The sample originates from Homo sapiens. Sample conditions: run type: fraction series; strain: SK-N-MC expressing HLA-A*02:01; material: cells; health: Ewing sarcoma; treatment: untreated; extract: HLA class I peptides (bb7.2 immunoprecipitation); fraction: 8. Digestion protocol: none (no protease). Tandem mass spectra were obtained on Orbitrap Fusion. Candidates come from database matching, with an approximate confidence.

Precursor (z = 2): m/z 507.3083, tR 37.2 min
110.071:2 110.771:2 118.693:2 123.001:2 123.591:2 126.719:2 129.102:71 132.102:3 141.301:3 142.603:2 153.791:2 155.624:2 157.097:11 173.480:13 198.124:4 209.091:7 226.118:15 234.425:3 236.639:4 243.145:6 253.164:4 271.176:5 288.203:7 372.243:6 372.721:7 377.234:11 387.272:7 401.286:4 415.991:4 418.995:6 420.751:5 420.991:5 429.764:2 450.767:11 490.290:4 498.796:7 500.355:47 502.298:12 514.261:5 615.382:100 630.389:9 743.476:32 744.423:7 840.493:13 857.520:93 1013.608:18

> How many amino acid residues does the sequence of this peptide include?
Residue count: 9.

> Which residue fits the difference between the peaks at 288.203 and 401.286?
Observed difference: 113.083. Matching residue: leucine or isoleucine (L/I). Residue mass: 113.084.

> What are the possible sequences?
{"GVNKDVIRL": "99%"}

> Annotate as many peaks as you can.
132.102 (y1); 288.203 (y2); 401.286 (y3); 500.355 (y4); 615.382 (y5); 743.476 (y6); 372.243 (y6++); 857.520 (y7); 157.097 (b2); 514.261 (b5); 271.176 (y2-NH3); 840.493 (y7-NH3); 420.751 (y7-NH3++); 129.102 (a2); 243.145 (a3); 498.796 (precursor-NH3++); 1013.608 (precursor)

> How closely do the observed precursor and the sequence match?
That is an error of -0.9 ppm, since the calculated m/z is 507.3087.

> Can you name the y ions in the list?
y1, y2, y3, y4, y5, y6 and y7.